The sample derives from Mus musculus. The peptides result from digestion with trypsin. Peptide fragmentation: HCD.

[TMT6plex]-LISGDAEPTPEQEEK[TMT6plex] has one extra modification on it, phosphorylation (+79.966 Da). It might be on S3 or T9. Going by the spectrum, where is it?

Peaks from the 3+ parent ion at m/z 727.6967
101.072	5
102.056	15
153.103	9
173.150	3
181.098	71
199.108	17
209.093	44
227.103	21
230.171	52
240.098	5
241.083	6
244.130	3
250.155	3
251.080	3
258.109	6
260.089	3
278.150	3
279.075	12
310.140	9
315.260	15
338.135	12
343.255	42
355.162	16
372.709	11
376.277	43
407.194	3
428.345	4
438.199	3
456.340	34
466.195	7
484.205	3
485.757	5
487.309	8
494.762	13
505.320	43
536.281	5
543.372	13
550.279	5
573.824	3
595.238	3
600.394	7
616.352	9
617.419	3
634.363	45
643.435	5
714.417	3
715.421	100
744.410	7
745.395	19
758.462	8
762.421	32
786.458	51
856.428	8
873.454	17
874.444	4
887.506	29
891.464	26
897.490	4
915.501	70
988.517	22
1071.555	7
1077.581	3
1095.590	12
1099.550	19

The site turns out to be T9: [TMT6plex]-LISGDAEPT[Phospho]PEQEEK[TMT6plex]. Ion(s) b5 at 715.421, b6 at 786.458 and b7 at 915.501: match for T9, no match for S3.

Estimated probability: 99%
Matched peaks:
376.277: y1
505.320: y2
634.363: y3
762.421: y4
891.464: y5
988.517: y6
494.762: y6 2+
343.255: b1
456.340: b2
543.372: b3
600.394: b4
715.421: b5
786.458: b6
915.501: b7
487.309: y2-H2O
616.352: y3-H2O
744.410: y4-H2O
745.395: y4-NH3
372.709: y4-H2O 2+
873.454: y5-H2O
874.444: y5-NH3
485.757: y6-H2O 2+
1071.555: y7-H3PO4
536.281: y7-H3PO4 2+
897.490: b7-H2O
1095.590: b9-H3PO4
315.260: a1
428.345: a2
758.462: a6
887.506: a7
199.108: int. EP-CO
209.093: int. EP-H2O
227.103: int. EP
240.098: int. EQ-H2O
251.080: int. PT[Phospho]-CO
258.109: int. EQ
260.089: int. SGD
279.075: int. PT[Phospho]
355.162: int. PEQ
484.205: int. PEQE
101.072: immonium Q
102.056: immonium E
230.171: intact tag